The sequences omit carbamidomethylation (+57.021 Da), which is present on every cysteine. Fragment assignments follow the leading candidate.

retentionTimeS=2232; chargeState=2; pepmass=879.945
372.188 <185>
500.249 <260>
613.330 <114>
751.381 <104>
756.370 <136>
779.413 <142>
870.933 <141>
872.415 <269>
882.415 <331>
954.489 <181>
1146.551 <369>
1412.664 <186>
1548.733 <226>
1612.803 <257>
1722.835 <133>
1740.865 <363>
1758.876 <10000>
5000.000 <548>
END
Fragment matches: y10 1146.551, y13²⁺ +NQI 751.381, b4 372.188, b5 +Q 500.249, b6 +I 613.330, b9 +GHF 954.489, b13 1412.664, b14²⁺ +V 756.370, b15 +T 1612.803, precursor-H2O²⁺ 870.933, precursor 1758.876
ID: SGLNQIGHFNTENVTK [fairly high, 90%]
Mods: none; Elemental formula: C75H119N23O26; Calculated monoisotopic mass: 1757.8697 Da; Bonds covered: 8 of 15; Measured neutral mass: 1757.875 Da; Stretches of unproven order: S1-L3, G7-F9, N10-N13

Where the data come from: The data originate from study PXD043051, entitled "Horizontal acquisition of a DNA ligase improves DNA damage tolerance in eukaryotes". The sample was taken from Adineta vaga. Recorded for this sample: material: whole animal soluble protein extract. The enzyme used for digestion was trypsin. Spectra from timsTOF Pro.